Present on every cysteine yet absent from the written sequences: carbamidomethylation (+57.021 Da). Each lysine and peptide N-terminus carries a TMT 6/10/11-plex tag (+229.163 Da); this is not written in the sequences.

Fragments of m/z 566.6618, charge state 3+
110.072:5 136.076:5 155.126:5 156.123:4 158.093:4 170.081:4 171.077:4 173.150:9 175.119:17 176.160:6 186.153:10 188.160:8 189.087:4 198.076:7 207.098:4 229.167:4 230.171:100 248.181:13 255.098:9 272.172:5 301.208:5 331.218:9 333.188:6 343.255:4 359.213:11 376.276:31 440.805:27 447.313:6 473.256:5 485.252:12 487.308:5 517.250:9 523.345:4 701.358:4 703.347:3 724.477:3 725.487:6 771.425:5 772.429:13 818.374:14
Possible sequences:
#1 ENTEDFKK 98%
Molecular formula: C67[13C]12H127N14[15N]3O23 | Calculated mass: 1696.9604 Da | Error: +1.8 ppm | Bond coverage: 5 of 7 | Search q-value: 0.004 | Observed mass: 1696.964 Da | Cleavage: one end was not made by the enzyme | Stretches of unproven order: T3-E4, F6-K7
Fragment assignments:
* 230.171 = whole tag
* 331.218 = a1
* 359.213 = b1
* 376.276 = y1
* 440.805 = y3(2+)
* 473.256 = b2
* 703.347 = b4
* 818.374 = b5

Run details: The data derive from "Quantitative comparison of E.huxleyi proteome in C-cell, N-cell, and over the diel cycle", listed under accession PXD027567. Species: Emiliania huxleyi. For digestion, trypsin was used. Data were collected with HCD fragmentation on Q Exactive HF.